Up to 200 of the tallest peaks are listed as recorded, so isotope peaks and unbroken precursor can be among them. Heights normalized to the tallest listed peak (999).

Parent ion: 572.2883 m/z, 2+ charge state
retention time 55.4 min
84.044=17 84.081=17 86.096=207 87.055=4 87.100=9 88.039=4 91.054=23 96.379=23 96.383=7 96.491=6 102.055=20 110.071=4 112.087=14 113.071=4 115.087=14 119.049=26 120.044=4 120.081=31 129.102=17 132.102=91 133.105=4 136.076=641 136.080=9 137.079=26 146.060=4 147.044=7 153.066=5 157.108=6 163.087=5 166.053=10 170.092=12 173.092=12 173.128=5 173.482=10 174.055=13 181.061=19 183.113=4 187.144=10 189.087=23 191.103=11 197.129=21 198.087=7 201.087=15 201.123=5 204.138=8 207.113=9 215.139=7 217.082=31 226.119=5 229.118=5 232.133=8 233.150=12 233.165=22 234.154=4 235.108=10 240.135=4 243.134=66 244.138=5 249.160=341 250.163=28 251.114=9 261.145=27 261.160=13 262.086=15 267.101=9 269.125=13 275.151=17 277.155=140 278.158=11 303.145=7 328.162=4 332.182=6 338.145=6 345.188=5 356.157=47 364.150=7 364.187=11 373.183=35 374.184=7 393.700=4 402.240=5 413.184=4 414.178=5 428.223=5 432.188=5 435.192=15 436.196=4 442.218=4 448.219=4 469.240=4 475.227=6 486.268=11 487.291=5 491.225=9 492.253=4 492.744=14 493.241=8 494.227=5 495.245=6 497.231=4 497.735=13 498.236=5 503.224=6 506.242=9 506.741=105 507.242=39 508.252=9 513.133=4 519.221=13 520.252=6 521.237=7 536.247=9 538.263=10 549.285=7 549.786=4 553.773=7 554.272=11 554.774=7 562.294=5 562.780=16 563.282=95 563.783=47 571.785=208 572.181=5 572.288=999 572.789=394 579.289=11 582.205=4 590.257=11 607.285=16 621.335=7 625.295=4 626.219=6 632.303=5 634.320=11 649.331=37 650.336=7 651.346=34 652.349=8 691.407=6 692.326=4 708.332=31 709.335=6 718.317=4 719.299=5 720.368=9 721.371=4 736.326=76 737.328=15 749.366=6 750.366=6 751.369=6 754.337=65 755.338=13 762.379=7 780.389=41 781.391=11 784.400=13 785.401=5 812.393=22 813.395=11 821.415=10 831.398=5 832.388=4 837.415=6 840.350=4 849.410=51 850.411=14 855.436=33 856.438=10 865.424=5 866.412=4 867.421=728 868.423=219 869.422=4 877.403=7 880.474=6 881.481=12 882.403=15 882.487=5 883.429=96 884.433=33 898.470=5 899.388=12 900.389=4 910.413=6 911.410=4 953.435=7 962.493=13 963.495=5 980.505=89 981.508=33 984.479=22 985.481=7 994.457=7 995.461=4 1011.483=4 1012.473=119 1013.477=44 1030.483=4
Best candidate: YLSERYAEL (0.99)
Calculated mass: 1142.5608 Da
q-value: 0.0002
From protein: Immediate early response gene 5-like protein (IER5L, Q5T953)
Residues whose order the peaks leave open: none
Matched peaks: 84.044 E-H2O immonium, 86.096 L/I immonium, 87.100 L/I immonium M+1, 102.055 E immonium, 112.087 R-NH3 immonium, 132.102 y1, 133.105 y1 M+1, 136.076 Y immonium, 137.079 Y immonium M+1, 173.092 AE-CO internal, 173.128 LS-CO internal, 183.113 LS-H2O internal, 189.087 SE-CO internal, 201.087 AE internal, 201.123 LS internal, 207.113 YA-CO internal, 217.082 SE internal, 235.108 YA internal, 243.134 y2-H2O, 244.138 y2-H2O M+1, 249.160 a2, 250.163 a2 M+1, 261.145 y2, 277.155 b2, 278.158 b2 M+1, 332.182 y3, 364.150 YAE internal, 364.187 b3, 373.183 SER internal, 374.184 SER internal M+1, 442.218 b7++, 486.268 LSER internal, 495.245 y4, 497.735 b8-H2O++, 498.236 b8-H2O++ M+1, 506.741 b8++, 507.242 b8++ M+1, 520.252 ERYA internal, 536.247 SERY internal, 563.282 p-H2O++, 563.783 p-H2O++ M+1, 572.288 p++, 572.789 p++ M+1, 621.335 a5, 632.303 b5-NH3, 634.320 y5-NH3, 649.331 b5, 650.336 b5 M+1, 651.346 y5, 652.349 y5 M+1, 762.379 y6-H2O, 780.389 y6, 781.391 y6 M+1, 784.400 a6, 785.401 a6 M+1, 812.393 b6, 813.395 b6 M+1, 849.410 y7-H2O, 850.411 y7-H2O M+1, 855.436 a7, 856.438 a7 M+1, 865.424 b7-H2O, 866.412 b7-NH3, 867.421 y7, 868.423 y7 M+1, 869.422 y7 M+2, 883.429 b7, 884.433 b7 M+1, 962.493 y8-H2O, 963.495 y8-H2O M+1, 980.505 y8, 981.508 y8 M+1, 984.479 a8, 985.481 a8 M+1, 994.457 b8-H2O, 995.461 b8-H2O M+1, 1012.473 b8, 1013.477 b8 M+1

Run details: The sample was taken from Homo sapiens. HLA-I complexes from SK-N-MC/HLA-A*02:01 cells were immunoprecipitated (bb7.2 then w6/32) and acid-eluted. Peptides were fractionated on monolithic C18 RP-HPLC into pools, then analysed label-free on an Orbitrap Fusion. Sample details: run type: fraction series; strain: SK-N-MC expressing HLA-A*02:01; material: cells; health: Ewing sarcoma; treatment: interferon gamma; dose: 100 IU/mL; time: 24 h; extract: HLA class I peptides (bb7.2 immunoprecipitation); fraction: 9. There was no protease digestion in this experiment. These are HCD spectra acquired on Orbitrap Fusion.